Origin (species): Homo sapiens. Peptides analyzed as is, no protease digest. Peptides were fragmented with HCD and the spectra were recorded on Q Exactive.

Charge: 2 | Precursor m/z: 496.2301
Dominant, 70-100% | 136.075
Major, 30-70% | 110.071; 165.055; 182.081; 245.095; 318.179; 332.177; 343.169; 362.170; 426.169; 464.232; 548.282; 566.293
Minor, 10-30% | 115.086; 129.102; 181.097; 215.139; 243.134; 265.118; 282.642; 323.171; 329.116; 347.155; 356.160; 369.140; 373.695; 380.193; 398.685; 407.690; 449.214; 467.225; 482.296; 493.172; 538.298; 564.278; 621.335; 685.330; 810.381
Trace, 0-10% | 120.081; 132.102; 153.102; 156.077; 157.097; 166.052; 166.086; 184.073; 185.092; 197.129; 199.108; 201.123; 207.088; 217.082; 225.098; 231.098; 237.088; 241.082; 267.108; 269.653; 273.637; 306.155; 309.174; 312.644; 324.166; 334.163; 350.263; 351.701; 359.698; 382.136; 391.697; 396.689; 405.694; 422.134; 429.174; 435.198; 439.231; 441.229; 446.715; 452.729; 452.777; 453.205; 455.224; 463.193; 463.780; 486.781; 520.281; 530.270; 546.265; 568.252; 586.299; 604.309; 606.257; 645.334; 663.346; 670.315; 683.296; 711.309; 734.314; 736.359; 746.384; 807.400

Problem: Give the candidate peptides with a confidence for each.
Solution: LEHSVPM[Oxidation]Y
Match confidence: confident, 99%

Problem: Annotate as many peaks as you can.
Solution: 110.07 [H immonium], 136.08 [Y immonium], 182.08 [y_1], 197.13 [internal VP], 207.09 [internal HS-18], 215.14 [a_2], 225.10 [internal HS], 243.13 [b_2], 245.10 [internal PM[Oxidation]], 265.12 [y_2-64], 267.11 [internal EH], 306.16 [internal HSV-18], 323.17 [b_6-18(2+)], 324.17 [internal HSV], 329.12 [y_2], 332.18 [b_6(2+)], 362.17 [y_3-64], 380.19 [b_3], 396.69 [b_7-18(2+)], 405.69 [b_7(2+)], 426.17 [y_3], 439.23 [a_4], 449.21 [b_4-18], 453.21 [internal EHSV], 464.23 [p-64(2+)], 467.23 [b_4], 538.30 [a_5], 548.28 [b_5-18], 566.29 [b_5], 645.33 [b_6-18], 663.35 [b_6], 685.33 [y_6-64], 746.38 [b_7-64], 810.38 [b_7]

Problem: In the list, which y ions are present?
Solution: y1, y2 and y3.